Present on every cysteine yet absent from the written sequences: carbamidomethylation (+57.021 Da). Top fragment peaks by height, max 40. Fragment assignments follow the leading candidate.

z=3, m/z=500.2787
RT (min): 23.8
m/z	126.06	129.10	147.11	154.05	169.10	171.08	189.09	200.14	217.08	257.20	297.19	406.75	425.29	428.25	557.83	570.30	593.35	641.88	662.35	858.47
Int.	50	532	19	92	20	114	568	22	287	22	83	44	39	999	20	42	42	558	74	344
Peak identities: 147.11 is y1, 662.35 is y6, 858.47 is y8, 557.83 is y10^2, 593.35 is y11^2, 641.88 is y12^2, 428.25 is y12^3, 217.08 is b2, 129.10 is y1-18, 200.14 is y2-18, 189.09 is a2, 169.10 is int PA, 257.20 is int KK, 297.19 is int PAK, 425.29 is int PAKK
Top hit: SEPAKKPVTNTQAK, strong
PTMs: none
Formula: C64H111N19O22
Calculated mass: 1497.8151 Da
Error: -0.6 ppm
Backbone bonds with an ion: 6 of 13
Source protein: Tryptophan 2-monooxygenase (PP_4983, Q88D45)
Organism: Pseudomonas putida
Order taken from the database: S1-E2, P7-V8, T9-A13

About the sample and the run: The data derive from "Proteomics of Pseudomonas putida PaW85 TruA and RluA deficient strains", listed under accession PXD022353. Organism: Pseudomonas putida KT2440. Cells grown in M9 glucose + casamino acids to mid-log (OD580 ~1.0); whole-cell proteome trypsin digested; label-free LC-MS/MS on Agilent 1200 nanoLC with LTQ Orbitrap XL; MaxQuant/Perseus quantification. Sample conditions: strain: PaW85 (KT2440 isogenic); material: whole cells; genotype: rluA deletion; medium: M9 glucose + casamino acids; time: mid-log phase. The protein sample was treated with trypsin for digestion. These spectra were measured on LTQ Orbitrap XL.